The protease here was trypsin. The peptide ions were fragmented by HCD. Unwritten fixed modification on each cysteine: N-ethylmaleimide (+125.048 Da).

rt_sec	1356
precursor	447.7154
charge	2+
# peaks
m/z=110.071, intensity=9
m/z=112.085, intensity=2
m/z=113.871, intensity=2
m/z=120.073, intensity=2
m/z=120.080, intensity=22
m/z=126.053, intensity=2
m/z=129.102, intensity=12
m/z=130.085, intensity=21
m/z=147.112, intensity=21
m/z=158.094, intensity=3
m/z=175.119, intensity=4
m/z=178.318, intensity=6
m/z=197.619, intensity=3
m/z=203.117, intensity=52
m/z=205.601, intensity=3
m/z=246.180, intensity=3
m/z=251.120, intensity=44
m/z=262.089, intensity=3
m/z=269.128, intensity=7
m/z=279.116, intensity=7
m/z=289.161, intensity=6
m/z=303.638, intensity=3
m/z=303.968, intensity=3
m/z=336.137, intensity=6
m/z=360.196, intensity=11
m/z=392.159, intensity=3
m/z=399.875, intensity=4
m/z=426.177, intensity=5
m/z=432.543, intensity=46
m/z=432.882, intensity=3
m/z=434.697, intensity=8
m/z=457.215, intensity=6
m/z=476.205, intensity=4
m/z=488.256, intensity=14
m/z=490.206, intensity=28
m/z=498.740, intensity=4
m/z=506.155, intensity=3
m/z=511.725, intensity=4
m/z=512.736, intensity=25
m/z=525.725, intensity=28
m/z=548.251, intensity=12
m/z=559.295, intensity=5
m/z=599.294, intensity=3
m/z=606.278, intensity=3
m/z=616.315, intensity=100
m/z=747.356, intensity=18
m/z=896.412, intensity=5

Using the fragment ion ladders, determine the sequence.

The precursor is at m/z 447.7154, its charge is 2+, and its neutral mass is 893.416 Da.

For the y series, read from the C-terminus and start from water plus a proton (19.018):
y1 175.119: +156.101 = R
y(n) 289.161: +114.042 = perhaps N, or G + G
y(n) 360.196: +71.035 = A
y(n) 488.256: +128.060 = Q
y(n) 559.295: +71.039 = A
y(n) 616.315: +57.020 = G
y(n) 747.356: +131.041 = M
Mass difference, last y ion to MH+: 147.07 = F

The b ladder begins at 1.007 (a proton) and is read from the N-terminus:
b2 279.116: +278.109 = a gap consistent with D + Y, or F + M
b3 336.137: +57.021 = G

Reading, N- to C-terminus: FMGAQA<114.042>R (unresolved stretches are given as masses).

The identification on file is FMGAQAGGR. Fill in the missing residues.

GG accounts for the 114.042 gap (calc. 114.043).
Whole peptide: calculated 893.418 Da, measured 893.416.

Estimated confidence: confident
Annotation: 175.119: y1 | 289.161: y3 | 360.196: y4 | 488.256: y5 | 559.295: y6 | 616.315: y7 | 747.356: y8 | 279.116: b2 | 336.137: b3 | 158.094: y1-NH3 | 599.294: y7-NH3 | 251.120: a2 | 112.085: imm(R-NH3) | 120.080: imm(F)